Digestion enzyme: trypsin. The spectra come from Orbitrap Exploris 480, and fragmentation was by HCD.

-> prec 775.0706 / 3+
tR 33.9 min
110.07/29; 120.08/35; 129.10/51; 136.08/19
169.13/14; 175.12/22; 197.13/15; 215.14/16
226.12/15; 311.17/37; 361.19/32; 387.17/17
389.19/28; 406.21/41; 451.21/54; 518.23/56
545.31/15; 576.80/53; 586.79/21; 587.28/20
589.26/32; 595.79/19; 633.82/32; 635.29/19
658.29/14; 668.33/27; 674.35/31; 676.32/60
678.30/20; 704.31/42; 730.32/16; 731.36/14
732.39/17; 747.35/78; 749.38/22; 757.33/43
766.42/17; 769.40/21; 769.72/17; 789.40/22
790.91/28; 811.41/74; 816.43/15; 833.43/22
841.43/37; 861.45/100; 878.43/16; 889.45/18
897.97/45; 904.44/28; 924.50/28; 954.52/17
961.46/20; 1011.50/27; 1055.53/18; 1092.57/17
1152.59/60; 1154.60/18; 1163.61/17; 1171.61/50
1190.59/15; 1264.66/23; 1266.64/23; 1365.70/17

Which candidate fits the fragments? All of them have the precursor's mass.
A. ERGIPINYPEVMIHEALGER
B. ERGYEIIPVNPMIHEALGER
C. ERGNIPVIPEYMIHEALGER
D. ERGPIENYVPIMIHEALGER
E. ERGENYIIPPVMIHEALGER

Answer: B, ERGYEIIPVNPMIHEALGER. Tally of matched b and y ions: 9 for A, 16 for B, 9 for C, 8 for D and 9 for E.

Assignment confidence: 99%
Interpreted peaks:
immonium H 110.07
immonium Y 136.08
y1 175.12
internal PVN 311.17
y3 361.19
y7 2+ 406.21
y5 545.31
y10 2+ 576.80
y11 2+ 633.82
b5 635.29
y6 674.35
precursor-NH3 3+ 769.40
y7 811.41
b14-H2O 2+ 816.43
b7 861.45
y8 924.50
y9 1055.53
y10 1152.59
b10-NH3 1154.60
b10 1171.61
y11 1266.64
y12 1365.70